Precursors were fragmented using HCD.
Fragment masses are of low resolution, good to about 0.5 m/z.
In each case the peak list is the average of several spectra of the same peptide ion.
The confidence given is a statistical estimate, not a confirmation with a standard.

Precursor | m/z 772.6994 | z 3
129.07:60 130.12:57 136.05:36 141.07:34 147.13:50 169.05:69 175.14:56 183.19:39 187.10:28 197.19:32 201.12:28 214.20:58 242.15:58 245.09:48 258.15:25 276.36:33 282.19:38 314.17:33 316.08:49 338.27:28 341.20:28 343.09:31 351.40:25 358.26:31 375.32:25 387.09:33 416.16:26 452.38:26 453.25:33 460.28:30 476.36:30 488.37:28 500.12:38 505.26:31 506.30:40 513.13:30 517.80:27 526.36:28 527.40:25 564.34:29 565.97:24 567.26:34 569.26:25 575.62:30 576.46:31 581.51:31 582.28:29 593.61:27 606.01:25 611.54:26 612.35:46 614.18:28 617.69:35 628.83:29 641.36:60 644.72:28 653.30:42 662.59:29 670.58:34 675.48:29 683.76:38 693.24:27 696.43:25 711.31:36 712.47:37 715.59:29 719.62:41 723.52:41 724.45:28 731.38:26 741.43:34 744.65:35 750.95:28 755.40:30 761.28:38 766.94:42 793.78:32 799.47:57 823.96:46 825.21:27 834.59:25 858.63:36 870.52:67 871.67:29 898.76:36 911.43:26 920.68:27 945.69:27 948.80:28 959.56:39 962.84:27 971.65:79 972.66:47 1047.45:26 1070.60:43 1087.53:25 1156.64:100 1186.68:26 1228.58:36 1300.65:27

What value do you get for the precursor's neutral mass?
It comes to 2315.076 Da, via (m/z − 1.00728) × 3.

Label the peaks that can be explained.
y(1) (147.13), y(5) (641.36), y(6) (712.47), y(7) (799.47), y(8) (870.52), y(9) (971.65), y(10) (1070.60), y(11)^2 (593.61), y(12) (1300.65), y(16)^2 (823.96), b(2) (242.15), b(7) (741.43), y(2)-H2O (258.15), b(3)-NH3 (338.27), b(4)-H2O (452.38), a(2) (214.20), precursor-H2O^3 (766.94), y(8)+i (871.67), y(9)+i (972.66)

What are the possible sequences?
QLLDEAASSTDDVTASAHVEEK
Confidence: high, 99%

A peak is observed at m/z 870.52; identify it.
The peak at m/z 870.52 is the ion y(8), which here means the last 8 residues (ASAHVEEK), charge 1+.

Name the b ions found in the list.
b2 and b7.